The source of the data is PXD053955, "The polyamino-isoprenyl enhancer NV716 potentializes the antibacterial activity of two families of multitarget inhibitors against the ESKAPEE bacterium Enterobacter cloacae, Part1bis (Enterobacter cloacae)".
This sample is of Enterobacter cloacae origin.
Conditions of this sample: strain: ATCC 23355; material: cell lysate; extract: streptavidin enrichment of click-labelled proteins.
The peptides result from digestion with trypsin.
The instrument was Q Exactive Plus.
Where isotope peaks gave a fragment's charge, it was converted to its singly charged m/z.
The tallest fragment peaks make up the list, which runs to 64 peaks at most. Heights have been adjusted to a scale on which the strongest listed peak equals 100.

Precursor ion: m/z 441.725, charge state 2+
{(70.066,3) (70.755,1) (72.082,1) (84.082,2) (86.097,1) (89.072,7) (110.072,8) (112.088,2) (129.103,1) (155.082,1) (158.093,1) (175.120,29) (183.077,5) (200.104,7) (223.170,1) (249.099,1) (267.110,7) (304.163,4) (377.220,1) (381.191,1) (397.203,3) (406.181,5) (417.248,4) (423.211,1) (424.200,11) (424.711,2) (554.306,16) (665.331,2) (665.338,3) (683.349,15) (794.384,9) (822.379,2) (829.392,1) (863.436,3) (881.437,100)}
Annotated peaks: immonium L/I at 86.097 | immonium H at 110.072 | immonium R-NH3 at 112.088 | y1-NH3 at 158.093 | y1 at 175.120 | b2-NH3 at 183.077 | b2 at 200.104 | internal EH-H2O at 249.099 | internal EH at 267.110 | y2 at 304.163 | y6-H2O(2+) at 397.203 | y3 at 417.248 | y4 at 554.306 | y5-H2O at 665.338 | y5 at 683.349 | y6-NH3 at 794.384
Sequence: AQEHLER (almost certain, 99%)
Modifications: none
Share of listed intensity explained: 44%
Backbone bonds with an ion: 5 of 6
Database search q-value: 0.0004
Protein match: Transcription antitermination protein RfaH (rfaH, A0A411IM42)
Location: 17-23
Organism: Enterobacter cloacae